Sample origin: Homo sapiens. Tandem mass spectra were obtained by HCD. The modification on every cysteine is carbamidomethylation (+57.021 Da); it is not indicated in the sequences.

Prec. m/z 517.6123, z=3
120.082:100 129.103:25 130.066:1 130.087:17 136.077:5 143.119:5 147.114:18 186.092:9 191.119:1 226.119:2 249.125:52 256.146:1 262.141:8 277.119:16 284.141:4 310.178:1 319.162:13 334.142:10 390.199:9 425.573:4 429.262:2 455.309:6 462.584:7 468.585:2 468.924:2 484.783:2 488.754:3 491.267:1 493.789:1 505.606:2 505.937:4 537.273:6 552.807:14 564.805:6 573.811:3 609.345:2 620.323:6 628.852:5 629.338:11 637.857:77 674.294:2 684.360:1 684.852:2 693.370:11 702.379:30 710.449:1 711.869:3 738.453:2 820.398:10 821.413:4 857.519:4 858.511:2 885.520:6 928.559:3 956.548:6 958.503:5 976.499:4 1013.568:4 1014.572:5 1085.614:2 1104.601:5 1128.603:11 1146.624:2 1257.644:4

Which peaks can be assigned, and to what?
147.114 y1 +K, 262.141 y2 +D, 319.162 y3 +G, 537.273 y5 +FA, 820.398 y7 +PW, 976.499 y8 +R, 488.754 y8++, 1104.601 y9 +K, 552.807 y9++, 637.857 y11++ +LG, 425.573 y11+++, 277.119 b2 +EF, 390.199 b3 +L, 1014.572 b8, 129.103 y1-H2O, 130.087 y1-NH3, 958.503 y8-H2O, 628.852 y11-H2O++, 629.338 y11-NH3++, 702.379 y12-H2O++, 249.125 a2, 256.146 internal PW-CO, 284.141 internal PW, 455.309 internal LGKR, 674.294 internal PWFAGD, 120.082 imm. F

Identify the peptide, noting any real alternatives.
  EFLGKRPWFAGDK (high)